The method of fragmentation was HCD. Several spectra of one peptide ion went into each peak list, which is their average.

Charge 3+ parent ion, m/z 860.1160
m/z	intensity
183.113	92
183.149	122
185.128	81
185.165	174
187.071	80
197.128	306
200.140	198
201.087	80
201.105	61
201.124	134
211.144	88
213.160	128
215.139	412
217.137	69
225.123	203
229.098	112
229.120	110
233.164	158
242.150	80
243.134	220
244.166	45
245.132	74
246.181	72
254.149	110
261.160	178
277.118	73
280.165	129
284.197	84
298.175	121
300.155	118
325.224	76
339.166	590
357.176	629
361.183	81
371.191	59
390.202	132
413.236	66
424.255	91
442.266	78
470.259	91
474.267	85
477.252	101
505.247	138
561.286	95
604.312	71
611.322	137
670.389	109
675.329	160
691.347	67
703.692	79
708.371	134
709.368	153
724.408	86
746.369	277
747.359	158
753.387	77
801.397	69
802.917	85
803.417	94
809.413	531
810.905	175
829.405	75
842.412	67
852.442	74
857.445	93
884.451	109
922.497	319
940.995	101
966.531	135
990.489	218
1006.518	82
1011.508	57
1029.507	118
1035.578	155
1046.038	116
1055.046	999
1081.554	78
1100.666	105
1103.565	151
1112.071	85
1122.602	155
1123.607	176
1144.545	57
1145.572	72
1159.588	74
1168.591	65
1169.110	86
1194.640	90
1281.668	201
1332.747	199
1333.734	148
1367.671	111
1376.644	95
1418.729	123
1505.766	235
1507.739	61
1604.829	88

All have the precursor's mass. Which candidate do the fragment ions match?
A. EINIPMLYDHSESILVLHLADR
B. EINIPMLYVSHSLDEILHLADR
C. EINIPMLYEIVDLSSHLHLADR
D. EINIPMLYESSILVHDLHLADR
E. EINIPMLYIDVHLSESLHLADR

B, peptide EINIPMLYVSHSLDEILHLADR.

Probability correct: 99%
Peak identities: {"y18++": 1055.05, "b3+": 357.18, "b3-H2O+": 339.17, "a2+": 215.14, "y13+": 1505.77, "b2+": 243.13, "b2-H2O+": 225.12, "y11+": 1281.67, "internal PMLY": 505.25, "y5+": 611.32, "y8+": 966.53, "y12+": 1418.73, "internal LAD": 300.16, "y18-H2O++": 1046.04, "b12-NH3+": 1367.67, "y4-NH3++": 229.12, "y15++": 884.45, "y16++": 941.00, "y14++ M+1": 803.42, "b4+": 470.26, "y10+": 1194.64, "y14+": 1604.83, "y20++ M+1": 1169.11, "y6+": 724.41, "y4+": 474.27, "y14++": 802.92, "y17++": 1006.52, "y3+": 361.18, "a4+": 442.27, "y9+": 1081.55, "y13++": 753.39, "y20-H2O++": 1159.59, "internal PMLYV": 604.31, "internal PMLYVS": 691.35, "y20++": 1168.59}